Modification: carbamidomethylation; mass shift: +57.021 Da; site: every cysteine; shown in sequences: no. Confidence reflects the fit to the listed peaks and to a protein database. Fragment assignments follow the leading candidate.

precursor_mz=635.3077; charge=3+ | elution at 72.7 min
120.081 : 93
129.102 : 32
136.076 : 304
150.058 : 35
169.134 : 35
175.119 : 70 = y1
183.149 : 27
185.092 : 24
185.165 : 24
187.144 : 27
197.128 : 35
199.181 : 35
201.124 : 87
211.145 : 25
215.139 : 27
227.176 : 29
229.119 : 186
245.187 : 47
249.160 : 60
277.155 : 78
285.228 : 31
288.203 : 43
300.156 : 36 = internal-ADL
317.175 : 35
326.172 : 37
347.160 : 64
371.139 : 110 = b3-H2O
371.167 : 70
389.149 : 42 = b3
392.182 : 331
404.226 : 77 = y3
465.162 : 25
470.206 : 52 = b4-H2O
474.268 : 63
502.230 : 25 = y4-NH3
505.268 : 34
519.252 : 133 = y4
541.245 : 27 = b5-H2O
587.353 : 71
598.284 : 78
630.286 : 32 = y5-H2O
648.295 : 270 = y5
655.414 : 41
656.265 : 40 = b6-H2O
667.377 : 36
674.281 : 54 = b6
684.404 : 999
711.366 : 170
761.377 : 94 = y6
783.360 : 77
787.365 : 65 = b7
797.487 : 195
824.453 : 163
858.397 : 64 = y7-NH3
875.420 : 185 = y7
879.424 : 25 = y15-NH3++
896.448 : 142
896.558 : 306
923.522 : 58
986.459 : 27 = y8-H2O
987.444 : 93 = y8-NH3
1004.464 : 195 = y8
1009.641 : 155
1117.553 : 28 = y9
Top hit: EMQVADLIENLEDTQR
ID confidence: 0.99
Mods: none
Calculated monoisotopic mass: 1902.8993 Da
Matched intensity: 28%
Precursor neutral mass: 1902.901 Da
Residues whose order the peaks leave open: E1-Q3, V4-D6, T14-Q15
Apparently also in the isolation window: ANPVEGSQIIVIPLGELR (3+), giving y2 = 288.203, y4 = 474.268, y5 = 587.353, y6 = 684.404, b8 = 783.360, y7 = 797.487, b9 = 896.448, y8 = 896.558, y9 = 1009.641

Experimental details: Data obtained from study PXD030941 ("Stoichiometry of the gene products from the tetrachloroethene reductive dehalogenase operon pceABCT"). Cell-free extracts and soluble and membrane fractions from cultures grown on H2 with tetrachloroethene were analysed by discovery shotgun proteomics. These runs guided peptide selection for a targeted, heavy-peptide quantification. Digestion of the proteins employed trypsin. MS used: Orbitrap Exploris 480.